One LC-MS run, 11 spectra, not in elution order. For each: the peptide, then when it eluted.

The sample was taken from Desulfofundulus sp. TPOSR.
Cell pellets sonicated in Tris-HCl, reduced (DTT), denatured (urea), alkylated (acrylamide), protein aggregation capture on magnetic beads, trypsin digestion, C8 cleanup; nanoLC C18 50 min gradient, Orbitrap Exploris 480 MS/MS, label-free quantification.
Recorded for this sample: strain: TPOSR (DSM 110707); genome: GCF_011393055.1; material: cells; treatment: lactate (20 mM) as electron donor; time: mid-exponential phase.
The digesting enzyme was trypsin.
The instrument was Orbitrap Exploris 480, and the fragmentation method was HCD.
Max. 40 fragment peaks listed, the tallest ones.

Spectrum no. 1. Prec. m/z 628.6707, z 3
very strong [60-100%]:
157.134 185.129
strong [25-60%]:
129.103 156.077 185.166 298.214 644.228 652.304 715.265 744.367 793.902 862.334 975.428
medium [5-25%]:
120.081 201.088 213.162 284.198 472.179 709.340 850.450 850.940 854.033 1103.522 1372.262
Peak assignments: 156.08 is y_1+ +H, 472.18 is y_4+ +SND, 644.23 is y_6+ +GD, 715.27 is y_7+ +A, 862.33 is y_8+ +F, 975.43 is y_9+ +I, 1103.52 is y_10+ +K, 652.30 is y_12++ +AE, 744.37 is y_14++ +AL, 793.90 is y_15++ +V, 850.45 is y_16++ +L, 185.13 is b_2+ +AI, 298.21 is b_3+ +L, 157.13 is a_2+, 185.17 is int LV-CO, 201.09 is int AE, 213.16 is int LV, 284.20 is int LVA, 120.08 is imm(F)
Peptide: AILVALAEKIFAGDSNDH
Confidence: 99%
Eluted at 49.3 min

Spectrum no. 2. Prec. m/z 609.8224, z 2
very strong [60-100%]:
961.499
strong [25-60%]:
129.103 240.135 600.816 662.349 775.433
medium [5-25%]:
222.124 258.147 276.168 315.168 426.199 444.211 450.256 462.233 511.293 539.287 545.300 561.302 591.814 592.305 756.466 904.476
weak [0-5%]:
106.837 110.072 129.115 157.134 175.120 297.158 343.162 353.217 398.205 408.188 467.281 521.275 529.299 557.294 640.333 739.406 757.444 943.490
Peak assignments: 175.12 is y_1+ +R, 276.17 is y_2+ +T, 462.23 is y_4+ +GE, 561.30 is y_5+ +V, 662.35 is y_6+ +T, 775.43 is y_7+ +I, 904.48 is y_8+ +E, 961.50 is y_9+ +G, 545.30 is y_10++ +K, 258.15 is b_2+ +EK, 315.17 is b_3+ +G, 444.21 is b_4+ +E, 557.29 is b_5+ +I, 240.14 is b_2-H2O+, 297.16 is b_3-H2O+, 426.20 is b_4-H2O+, 539.29 is b_5-H2O+, 640.33 is b_6-H2O+, 739.41 is b_7-H2O+, 529.30 is a_5+, 600.82 is precursor-H2O++, 129.12 is imm(R)
Peptide: EKGEITVGETR
Confidence: 99%
Eluted at 12.2 min

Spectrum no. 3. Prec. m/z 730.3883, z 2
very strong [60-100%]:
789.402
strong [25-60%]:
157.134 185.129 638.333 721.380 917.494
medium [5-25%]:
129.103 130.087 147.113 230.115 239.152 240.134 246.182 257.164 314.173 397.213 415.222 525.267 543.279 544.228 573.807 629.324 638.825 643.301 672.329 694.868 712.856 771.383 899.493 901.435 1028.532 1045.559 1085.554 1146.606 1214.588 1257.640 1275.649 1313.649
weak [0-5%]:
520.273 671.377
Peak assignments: 147.11 is y_1+ +K, 246.18 is y_2+ +V, 789.40 is y_7+, 917.49 is y_8+ +K, 1045.56 is y_9+ +Q, 1146.61 is y_10+ +T, 573.81 is y_10++, 1275.65 is y_11+ +E, 638.33 is y_11++, 694.87 is y_12++ +L, 185.13 is b_2+ +AL, 314.17 is b_3+ +E, 415.22 is b_4+ +T, 543.28 is b_5+ +Q, 671.38 is b_6+ +K, 1085.55 is b_10+, 1214.59 is b_11+ +E, 1313.65 is b_12+ +V, 129.10 is y_1-H2O+, 130.09 is y_1-NH3+, 771.38 is y_7-H2O+, 899.49 is y_8-H2O+, 1028.53 is y_9-NH3+, 1257.64 is y_11-H2O+, 629.32 is y_11-H2O++, 397.21 is b_4-H2O+, 525.27 is b_5-H2O+, 157.13 is a_2+, 721.38 is precursor-H2O++, 230.12 is int TQ, 257.16 is int QK, 544.23 is int PTSEE, 643.30 is int PTSEEV
Peptide: ALETQKPTSEEVK
Confidence: 99%
Eluted at 11.3 min

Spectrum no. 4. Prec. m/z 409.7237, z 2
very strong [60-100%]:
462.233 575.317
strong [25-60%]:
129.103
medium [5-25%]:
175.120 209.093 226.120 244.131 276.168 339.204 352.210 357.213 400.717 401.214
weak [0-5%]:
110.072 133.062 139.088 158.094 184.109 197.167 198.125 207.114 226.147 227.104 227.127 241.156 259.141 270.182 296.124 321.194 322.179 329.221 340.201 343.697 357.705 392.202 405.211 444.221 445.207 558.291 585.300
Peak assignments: 175.12 is y_1+ +R, 276.17 is y_2+ +T, 405.21 is y_3+ +E, 462.23 is y_4+ +G, 575.32 is y_5+ +L, 352.21 is y_6++ +K, 244.13 is b_2+ +DK, 357.21 is b_3+ +L, 158.09 is y_1-NH3+, 259.14 is y_2-NH3+, 444.22 is y_4-H2O+, 445.21 is y_4-NH3+, 558.29 is y_5-NH3+, 343.70 is y_6-NH3++, 226.12 is b_2-H2O+, 227.10 is b_2-NH3+, 339.20 is b_3-H2O+, 329.22 is a_3+, 400.72 is precursor-H2O++, 401.21 is precursor-NH3++
Peptide: DKLGETR
Confidence: 99%
Eluted at 7.8 min

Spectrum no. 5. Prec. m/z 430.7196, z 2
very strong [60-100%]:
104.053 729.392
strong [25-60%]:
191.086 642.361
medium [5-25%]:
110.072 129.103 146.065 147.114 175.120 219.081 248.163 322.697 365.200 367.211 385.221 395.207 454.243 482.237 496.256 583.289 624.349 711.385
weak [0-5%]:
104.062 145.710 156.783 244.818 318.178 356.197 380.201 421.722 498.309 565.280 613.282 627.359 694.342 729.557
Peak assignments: 147.11 is y_1+ +K, 248.16 is y_2+ +T, 385.22 is y_3+ +H, 498.31 is y_4+ +L, 642.36 is y_6+ +GS, 729.39 is y_7+ +S, 365.20 is y_7++, 219.08 is b_2+ +MS, 613.28 is b_6+, 129.10 is y_1-H2O+, 367.21 is y_3-H2O+, 624.35 is y_6-H2O+, 711.39 is y_7-H2O+, 356.20 is y_7-H2O++, 191.09 is a_2+, 421.72 is precursor-H2O++, 395.21 is int GSLH, 104.05 is imm(M), 110.07 is imm(H)
Peptide: MSGSLHTK
Confidence: 99%
Eluted at 7.9 min

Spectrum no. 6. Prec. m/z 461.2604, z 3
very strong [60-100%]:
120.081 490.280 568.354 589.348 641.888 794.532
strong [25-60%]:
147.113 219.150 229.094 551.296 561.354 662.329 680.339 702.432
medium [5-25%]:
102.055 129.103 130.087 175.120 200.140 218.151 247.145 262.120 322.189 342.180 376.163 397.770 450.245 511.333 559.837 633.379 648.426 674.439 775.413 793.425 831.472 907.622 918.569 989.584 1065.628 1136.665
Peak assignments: 175.12 is y_1+ +R, 322.19 is y_2+ +F, 450.25 is y_3+ +Q, 551.30 is y_4+ +T, 680.34 is y_5+ +E, 793.43 is y_6+ +L, 490.28 is b_4+, 589.35 is b_5+ +V, 702.43 is b_6+ +L, 831.47 is b_7+ +E, 662.33 is y_5-H2O+, 775.41 is y_6-H2O+, 561.35 is a_5+, 674.44 is a_6+, 102.06 is imm(E), 120.08 is imm(F)
Peptide: RIYGVLETQFR
Confidence: 99%
Eluted at 26.8 min

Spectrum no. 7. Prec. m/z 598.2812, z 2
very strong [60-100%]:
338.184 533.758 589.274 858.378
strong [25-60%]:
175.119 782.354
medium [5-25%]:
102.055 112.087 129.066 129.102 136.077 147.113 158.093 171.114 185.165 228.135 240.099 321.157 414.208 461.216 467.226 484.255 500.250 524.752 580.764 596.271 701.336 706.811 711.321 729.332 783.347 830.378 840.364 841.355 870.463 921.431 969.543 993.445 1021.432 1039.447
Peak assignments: 175.12 is y_1+ +R, 338.18 is y_2+ +Y, 467.23 is y_3+ +E, 596.27 is y_4+ +E, 782.35 is y_5+ +W, 533.76 is y_7++ +QR, 414.21 is b_3+ +EQR, 729.33 is b_5+ +WE, 858.38 is b_6+ +E, 1021.43 is b_7+ +Y, 158.09 is y_1-NH3+, 321.16 is y_2-NH3+, 921.43 is y_6-NH3+, 461.22 is y_6-NH3++, 524.75 is y_7-H2O++, 240.10 is b_2-H2O+, 711.32 is b_5-H2O+, 840.36 is b_6-H2O+, 841.36 is b_6-NH3+, 102.06 is a_1+, 701.34 is a_5+, 830.38 is a_6+, 993.45 is a_7+, 589.27 is precursor-H2O++, 112.09 is imm(R-NH3), 136.08 is imm(Y)
Peptide: EQRWEEYR
Confidence: 99%
Eluted at 17.5 min

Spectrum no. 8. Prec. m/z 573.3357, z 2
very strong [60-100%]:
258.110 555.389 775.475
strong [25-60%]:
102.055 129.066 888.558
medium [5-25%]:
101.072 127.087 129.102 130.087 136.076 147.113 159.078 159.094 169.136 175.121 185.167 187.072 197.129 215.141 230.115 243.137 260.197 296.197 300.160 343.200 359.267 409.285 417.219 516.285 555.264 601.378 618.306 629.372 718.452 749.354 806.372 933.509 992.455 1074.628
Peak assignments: 147.11 is y_1+ +K, 260.20 is y_2+ +L, 359.27 is y_3+ +V, 555.39 is y_5+ +PV, 718.45 is y_6+ +Y, 775.48 is y_7+ +G, 888.56 is y_8+ +L, 1074.63 is y_10+ +GE, 129.07 is b_2+ +AG, 258.11 is b_3+ +E, 129.10 is y_1-H2O+, 130.09 is y_1-NH3+, 101.07 is a_2+, 230.12 is a_3+, 159.08 is int GE-CO, 169.14 is int PV-CO, 187.07 is int GE, 197.13 is int PV, 296.20 is int PVV, 409.29 is int PVVL, 102.06 is imm(E), 136.08 is imm(Y)
Peptide: AGELGYPVVLK
Confidence: 99%
Eluted at 29.0 min

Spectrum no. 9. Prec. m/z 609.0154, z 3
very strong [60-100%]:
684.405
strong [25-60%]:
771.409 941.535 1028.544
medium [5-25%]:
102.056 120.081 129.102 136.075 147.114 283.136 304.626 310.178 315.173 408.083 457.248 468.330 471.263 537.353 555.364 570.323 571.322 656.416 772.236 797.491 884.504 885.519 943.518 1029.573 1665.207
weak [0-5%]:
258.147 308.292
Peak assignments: 147.11 is y_1+ +K, 310.18 is y_2+ +Y, 457.25 is y_3+ +F, 570.32 is y_4+ +L, 771.41 is y_6+ +SN, 471.26 is y_8++ +GL, 1028.54 is y_9+ +S, 468.33 is b_4+, 555.36 is b_5+ +S, 684.41 is b_6+ +E, 797.49 is b_7+ +L, 941.54 is b_9+ +SG, 571.32 is b_11++ +LS, 129.10 is y_1-H2O+, 537.35 is b_5-H2O+, 656.42 is a_6+, 258.15 is int LSG, 102.06 is imm(E), 120.08 is imm(F), 136.08 is imm(Y)
Peptide: RVLVSELSGLSNLFYK
Confidence: 99%
Eluted at 41.3 min

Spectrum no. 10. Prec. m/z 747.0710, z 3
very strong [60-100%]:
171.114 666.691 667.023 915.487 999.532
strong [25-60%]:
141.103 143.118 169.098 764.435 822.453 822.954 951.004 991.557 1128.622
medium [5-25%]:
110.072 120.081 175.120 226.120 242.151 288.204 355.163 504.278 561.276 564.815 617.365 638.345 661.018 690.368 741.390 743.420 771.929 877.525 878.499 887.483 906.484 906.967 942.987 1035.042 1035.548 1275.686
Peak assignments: 175.12 is y_1+ +R, 288.20 is y_2+ +I, 504.28 is y_4+ +SE, 617.37 is y_5+ +L, 764.44 is y_6+ +F, 877.53 is y_7+ +L, 991.56 is y_8+ +N, 1128.62 is y_9+ +H, 564.82 is y_9++, 1275.69 is y_10+ +F, 638.35 is y_10++, 743.42 is y_12++ +PL, 771.93 is y_13++ +G, 822.45 is y_14++ +T, 915.49 is y_16++ +GE, 951.00 is y_17++ +A, 999.53 is y_18++ +P, 666.69 is y_18+++, 1035.04 is y_19++ +A, 690.37 is y_19+++, 171.11 is b_2+ +GI, 242.15 is b_3+ +A, 906.48 is y_16-H2O++, 906.97 is y_16-NH3++, 143.12 is a_2+, 741.39 is precursor-NH3+++, 141.10 is int AP-CO, 169.10 is int AP, 226.12 is int PAG, 355.16 is int PAGE, 110.07 is imm(H), 120.08 is imm(F), 667.02 is y_18+++ 13C, 822.95 is y_14++ 13C, 1035.55 is y_19++ 13C
Peptide: GIAPAGETGPLFHNLFLSEIR
Confidence: 99%
Eluted at 43.1 min

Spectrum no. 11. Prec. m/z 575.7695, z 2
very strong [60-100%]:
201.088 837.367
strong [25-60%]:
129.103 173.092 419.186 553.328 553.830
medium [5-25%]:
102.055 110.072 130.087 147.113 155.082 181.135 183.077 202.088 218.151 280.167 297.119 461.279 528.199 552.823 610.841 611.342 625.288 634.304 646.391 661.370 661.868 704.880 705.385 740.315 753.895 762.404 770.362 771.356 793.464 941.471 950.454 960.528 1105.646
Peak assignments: 147.11 is y_1+ +K, 625.29 is y_5+, 740.32 is y_6+ +D, 837.37 is y_7+ +P, 419.19 is y_7++, 950.45 is y_8+ +I, 201.09 is b_2+ +AE, 129.10 is y_1-H2O+, 130.09 is y_1-NH3+, 183.08 is b_2-H2O+, 173.09 is a_2+, 528.20 is int PDGEE, 102.06 is imm(E)
Peptide: AEIPDGEEYK
Confidence: 99%
Eluted at 17.7 min